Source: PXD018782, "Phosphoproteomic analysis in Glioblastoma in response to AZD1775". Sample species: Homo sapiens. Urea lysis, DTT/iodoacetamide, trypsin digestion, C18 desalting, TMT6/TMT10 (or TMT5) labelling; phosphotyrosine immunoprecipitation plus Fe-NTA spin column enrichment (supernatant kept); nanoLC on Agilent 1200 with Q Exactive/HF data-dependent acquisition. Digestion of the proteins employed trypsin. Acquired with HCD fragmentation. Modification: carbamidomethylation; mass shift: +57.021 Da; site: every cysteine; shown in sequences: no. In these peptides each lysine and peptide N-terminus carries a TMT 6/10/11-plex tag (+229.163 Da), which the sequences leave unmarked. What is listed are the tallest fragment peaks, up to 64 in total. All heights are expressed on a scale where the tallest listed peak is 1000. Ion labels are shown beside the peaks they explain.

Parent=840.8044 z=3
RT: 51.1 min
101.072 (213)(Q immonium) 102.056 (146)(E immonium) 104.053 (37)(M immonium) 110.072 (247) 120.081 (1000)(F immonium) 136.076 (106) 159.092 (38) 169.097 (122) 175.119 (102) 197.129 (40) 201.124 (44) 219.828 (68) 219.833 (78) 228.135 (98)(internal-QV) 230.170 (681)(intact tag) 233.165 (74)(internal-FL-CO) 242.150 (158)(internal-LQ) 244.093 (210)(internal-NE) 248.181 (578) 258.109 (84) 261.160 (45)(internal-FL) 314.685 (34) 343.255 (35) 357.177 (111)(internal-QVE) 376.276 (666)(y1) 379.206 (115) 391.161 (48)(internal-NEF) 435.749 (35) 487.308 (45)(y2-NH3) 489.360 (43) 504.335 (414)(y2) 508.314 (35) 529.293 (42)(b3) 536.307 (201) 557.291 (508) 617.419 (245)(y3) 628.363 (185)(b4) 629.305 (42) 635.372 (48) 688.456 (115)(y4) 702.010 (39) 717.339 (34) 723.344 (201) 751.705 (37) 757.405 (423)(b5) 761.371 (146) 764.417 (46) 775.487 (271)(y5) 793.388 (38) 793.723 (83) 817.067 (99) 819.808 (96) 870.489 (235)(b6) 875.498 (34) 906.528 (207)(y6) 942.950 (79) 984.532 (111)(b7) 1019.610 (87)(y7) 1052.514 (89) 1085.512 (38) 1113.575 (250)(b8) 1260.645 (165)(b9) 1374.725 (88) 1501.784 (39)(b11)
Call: NGQVELNEFLQLMSAIQK
Chance of being right: 99%
Modified residues: only the fixed ones | Theoretical neutral mass: 2519.3823 Da | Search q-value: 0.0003 | Source protein: Glycerol-3-phosphate dehydrogenase, mitochondrial (GPD2, P43304) | Observed mass: 2519.391 Da